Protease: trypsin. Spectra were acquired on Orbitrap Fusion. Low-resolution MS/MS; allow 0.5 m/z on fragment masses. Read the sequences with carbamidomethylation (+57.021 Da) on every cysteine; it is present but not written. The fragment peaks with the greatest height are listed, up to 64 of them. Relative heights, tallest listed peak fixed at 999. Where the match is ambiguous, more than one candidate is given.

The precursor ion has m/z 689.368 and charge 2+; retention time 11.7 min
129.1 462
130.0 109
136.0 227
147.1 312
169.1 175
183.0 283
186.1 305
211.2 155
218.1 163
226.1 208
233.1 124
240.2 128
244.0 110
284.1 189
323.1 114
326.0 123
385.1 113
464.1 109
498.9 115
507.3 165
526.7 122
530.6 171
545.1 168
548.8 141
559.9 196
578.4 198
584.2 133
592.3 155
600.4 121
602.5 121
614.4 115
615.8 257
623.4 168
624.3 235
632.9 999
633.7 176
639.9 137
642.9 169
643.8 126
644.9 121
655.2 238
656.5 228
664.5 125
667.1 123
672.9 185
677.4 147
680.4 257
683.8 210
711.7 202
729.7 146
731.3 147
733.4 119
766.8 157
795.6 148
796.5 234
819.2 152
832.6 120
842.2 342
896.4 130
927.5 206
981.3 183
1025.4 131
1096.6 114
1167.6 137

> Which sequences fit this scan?
IPAAEYHQALHK
Certainty: near certain

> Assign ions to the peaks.
y1-H2O (129.1) | Y immonium (136.0) | y1 (147.1) | a2 (183.0) | b2 (211.2) | y2 (284.1) | b5-H2O (464.1) | y9++ (548.8) | y10++ (584.2) | y11++ (632.9) | precursor-H2O++ (680.4) | y6 (733.4) | y7 (896.4) | b9 (981.3) | y8 (1025.4) | y9 (1096.6) | y10 (1167.6)

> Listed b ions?
b2 and b9.

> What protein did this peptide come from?
Integrator complex subunit 1 (IntS1, Q9W1C5, Drosophila melanogaster), residues 583 to 594.

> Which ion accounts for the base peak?
The ion observed at m/z 632.9 is y11++. It represents the last 11 residues (PAAEYHQALHK), charge 2+.

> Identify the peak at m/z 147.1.
At m/z 147.1: y1, corresponding to the last residue (K), charge 1+.